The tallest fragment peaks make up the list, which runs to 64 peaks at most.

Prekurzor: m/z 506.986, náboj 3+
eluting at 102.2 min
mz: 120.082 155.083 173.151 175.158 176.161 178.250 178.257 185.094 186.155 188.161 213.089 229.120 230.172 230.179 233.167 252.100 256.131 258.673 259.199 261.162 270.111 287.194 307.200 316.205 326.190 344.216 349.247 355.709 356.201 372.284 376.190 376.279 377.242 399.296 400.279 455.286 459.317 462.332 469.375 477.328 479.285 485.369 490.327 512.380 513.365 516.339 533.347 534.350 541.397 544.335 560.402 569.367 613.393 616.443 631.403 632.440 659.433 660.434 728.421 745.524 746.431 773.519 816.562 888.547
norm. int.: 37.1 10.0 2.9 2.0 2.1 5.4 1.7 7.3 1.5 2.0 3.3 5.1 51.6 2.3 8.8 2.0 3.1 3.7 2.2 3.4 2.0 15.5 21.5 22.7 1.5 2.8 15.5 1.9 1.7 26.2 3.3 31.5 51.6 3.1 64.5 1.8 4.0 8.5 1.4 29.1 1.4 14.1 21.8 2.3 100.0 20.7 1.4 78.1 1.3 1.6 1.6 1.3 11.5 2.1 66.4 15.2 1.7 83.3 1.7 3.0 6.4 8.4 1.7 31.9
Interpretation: [TMT6plex]-GIIFIDPGTK[TMT6plex]
Reliability: 0.99
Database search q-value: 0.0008
Protein match: Large ribosomal subunit assembly factor BipA (bipA, B8FWE0)
Taxon: Desulfitobacterium hafniense
Residues whose order the peaks leave open: none
Annotation:
120.082: imm(F)
155.083: internal PG
185.094: internal DP-CO
213.089: internal DP
229.120: internal ID
230.172: intact tag
233.167: internal IF-CO
256.131: internal PGT
258.673: y3-H2O++
259.199: a1
261.162: internal IF
270.111: internal DPG
287.194: b1
307.200: y4-H2O++
316.205: y4++
372.284: a2
376.190: internal FID
376.279: y1
400.279: b2
459.317: y2-H2O
477.328: y2
485.369: a3
513.365: b3
516.339: y3-H2O
534.350: y3
613.393: y4-H2O
631.403: y4
632.440: a4
660.434: b4
728.421: y5-H2O
745.524: a5
746.431: y5
773.519: b5
888.547: b6

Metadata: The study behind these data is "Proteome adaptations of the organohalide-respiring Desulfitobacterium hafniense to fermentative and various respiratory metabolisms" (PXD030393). The analysed material came from Desulfitobacterium hafniense DCB-2. Sample conditions: strain: DCB-2; material: cells; extract: OFF-Gel peptide fraction; fraction: 06. The proteins underwent trypsin digestion. Mass spectrometer: Orbitrap Fusion Lumos. Fragmentation method: HCD.